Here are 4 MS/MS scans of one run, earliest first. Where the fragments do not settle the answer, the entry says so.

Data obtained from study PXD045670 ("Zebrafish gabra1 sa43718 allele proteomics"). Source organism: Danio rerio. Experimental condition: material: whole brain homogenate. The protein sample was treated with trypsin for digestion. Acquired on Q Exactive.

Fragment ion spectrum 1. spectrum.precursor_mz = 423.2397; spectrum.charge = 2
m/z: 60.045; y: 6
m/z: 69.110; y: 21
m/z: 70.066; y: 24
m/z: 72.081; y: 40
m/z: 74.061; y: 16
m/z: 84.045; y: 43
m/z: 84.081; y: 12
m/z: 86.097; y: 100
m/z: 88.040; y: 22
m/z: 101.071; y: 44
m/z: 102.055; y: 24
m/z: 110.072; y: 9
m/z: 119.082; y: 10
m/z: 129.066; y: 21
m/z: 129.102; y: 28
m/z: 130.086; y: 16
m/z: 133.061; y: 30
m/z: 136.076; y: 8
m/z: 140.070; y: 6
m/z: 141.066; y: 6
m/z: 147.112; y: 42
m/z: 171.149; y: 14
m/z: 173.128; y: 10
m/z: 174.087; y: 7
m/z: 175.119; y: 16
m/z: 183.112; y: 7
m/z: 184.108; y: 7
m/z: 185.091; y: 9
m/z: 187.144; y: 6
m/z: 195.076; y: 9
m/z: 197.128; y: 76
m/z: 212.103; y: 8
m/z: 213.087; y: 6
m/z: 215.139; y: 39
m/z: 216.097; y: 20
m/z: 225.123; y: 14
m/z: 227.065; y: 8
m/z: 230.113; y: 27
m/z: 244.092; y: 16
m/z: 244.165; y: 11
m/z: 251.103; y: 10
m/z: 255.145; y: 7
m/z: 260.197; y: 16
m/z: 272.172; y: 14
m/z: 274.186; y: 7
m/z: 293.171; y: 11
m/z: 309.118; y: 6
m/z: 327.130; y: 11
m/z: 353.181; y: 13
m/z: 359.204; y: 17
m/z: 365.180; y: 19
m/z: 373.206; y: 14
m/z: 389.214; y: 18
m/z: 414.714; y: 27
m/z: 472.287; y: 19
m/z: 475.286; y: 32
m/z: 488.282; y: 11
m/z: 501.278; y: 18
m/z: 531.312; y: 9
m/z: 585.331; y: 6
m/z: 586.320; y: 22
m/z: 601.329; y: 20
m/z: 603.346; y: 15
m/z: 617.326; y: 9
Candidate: TNVVTSPK [50%]
Measured neutral mass: 844.465 Da
Explained peaks:
y1	147.112
V immonium	72.081
y1-H2O	129.102
P immonium	70.066
b2	216.097
y1-NH3	130.086
a1	74.061
K-NH3 immonium	84.081
y2	244.165
y5	531.312
S immonium	60.045

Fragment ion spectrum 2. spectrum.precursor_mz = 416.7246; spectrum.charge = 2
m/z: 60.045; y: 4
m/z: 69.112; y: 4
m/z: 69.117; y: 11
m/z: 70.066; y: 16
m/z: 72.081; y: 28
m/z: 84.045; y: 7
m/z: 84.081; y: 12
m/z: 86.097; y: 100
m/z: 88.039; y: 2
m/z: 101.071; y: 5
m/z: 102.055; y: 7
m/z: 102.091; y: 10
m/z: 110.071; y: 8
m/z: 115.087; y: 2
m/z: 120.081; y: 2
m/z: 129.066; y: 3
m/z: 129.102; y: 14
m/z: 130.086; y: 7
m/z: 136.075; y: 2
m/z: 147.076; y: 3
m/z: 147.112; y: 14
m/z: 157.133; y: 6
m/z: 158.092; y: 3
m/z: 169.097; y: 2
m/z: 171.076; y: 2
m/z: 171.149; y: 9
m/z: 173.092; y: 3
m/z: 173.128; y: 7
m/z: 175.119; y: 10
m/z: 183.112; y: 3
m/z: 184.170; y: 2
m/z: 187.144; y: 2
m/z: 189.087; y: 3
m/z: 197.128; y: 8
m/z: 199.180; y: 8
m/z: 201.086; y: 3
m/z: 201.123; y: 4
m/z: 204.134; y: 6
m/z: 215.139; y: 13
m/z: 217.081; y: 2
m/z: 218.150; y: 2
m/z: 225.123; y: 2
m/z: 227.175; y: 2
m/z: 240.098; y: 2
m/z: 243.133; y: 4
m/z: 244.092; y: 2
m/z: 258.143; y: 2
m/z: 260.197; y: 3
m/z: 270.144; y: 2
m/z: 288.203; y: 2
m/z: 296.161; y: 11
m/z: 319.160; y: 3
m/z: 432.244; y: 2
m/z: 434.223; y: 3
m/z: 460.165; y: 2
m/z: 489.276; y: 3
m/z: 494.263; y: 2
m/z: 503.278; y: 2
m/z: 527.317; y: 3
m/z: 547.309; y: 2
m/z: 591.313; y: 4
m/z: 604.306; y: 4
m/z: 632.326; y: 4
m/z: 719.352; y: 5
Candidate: TSPISAEK [65%]; ISEENIK [15%]
Measured neutral mass: 831.435 Da
Explained peaks (first sequence):
L/I immonium	86.097
P immonium	70.066
y1	147.112
y1-H2O	129.102
K-NH3 immonium	84.081
E immonium	102.055
y1-NH3	130.086
E-H2O immonium	84.045
S immonium	60.045
b2	189.087
y4	434.223
y5	547.309
b2-H2O	171.076
a3	258.143

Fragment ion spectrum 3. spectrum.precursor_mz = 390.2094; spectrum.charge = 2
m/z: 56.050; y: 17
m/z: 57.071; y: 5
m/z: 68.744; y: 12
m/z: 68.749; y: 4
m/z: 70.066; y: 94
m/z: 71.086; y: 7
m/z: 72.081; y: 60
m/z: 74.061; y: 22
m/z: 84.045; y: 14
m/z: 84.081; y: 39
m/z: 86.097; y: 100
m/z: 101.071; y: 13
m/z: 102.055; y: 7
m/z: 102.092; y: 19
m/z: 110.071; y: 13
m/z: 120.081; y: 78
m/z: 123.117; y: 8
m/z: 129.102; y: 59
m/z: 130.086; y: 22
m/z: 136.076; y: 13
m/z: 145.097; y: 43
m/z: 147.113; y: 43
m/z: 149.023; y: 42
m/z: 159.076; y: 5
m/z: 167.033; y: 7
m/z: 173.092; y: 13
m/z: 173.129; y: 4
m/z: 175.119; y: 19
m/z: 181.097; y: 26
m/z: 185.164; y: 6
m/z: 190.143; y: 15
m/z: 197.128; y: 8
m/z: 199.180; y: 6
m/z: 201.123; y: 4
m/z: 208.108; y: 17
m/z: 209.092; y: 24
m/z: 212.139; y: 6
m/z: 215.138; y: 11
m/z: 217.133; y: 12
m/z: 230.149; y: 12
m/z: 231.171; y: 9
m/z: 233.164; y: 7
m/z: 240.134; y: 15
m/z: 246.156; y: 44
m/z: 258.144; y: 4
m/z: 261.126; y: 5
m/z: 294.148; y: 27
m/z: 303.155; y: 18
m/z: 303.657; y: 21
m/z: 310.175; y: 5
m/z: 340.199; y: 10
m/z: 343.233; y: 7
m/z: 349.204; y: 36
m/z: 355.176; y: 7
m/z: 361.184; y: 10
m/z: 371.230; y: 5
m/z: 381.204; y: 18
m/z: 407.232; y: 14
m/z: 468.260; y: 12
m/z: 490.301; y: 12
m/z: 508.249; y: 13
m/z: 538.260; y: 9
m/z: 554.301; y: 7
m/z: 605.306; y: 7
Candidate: not identified
Measured neutral mass: 778.404 Da

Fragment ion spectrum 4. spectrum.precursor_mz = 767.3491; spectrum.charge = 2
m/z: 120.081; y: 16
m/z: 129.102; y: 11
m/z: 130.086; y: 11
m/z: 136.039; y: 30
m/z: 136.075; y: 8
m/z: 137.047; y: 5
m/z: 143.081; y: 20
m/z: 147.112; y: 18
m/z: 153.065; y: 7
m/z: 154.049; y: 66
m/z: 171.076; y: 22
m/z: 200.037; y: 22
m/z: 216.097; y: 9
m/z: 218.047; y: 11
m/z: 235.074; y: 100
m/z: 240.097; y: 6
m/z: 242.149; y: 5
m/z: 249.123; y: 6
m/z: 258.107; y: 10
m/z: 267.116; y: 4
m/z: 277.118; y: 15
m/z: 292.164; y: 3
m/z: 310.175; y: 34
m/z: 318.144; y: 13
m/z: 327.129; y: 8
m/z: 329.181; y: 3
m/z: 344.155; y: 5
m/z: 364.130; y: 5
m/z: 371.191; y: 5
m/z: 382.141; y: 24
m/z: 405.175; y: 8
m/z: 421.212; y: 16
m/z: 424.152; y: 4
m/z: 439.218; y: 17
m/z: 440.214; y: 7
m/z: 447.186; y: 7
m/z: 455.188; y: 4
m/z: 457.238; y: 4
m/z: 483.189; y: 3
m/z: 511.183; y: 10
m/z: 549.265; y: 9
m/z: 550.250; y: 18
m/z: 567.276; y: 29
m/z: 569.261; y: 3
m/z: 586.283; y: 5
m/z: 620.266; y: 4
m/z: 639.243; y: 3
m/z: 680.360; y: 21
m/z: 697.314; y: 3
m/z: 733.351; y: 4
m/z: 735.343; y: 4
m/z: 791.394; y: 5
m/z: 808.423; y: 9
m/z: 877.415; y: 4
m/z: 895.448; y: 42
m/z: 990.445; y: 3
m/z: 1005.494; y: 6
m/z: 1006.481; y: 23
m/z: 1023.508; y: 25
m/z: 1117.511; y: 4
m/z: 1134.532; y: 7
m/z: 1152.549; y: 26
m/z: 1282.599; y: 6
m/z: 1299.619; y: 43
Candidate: unassigned
Measured neutral mass: 1532.684 Da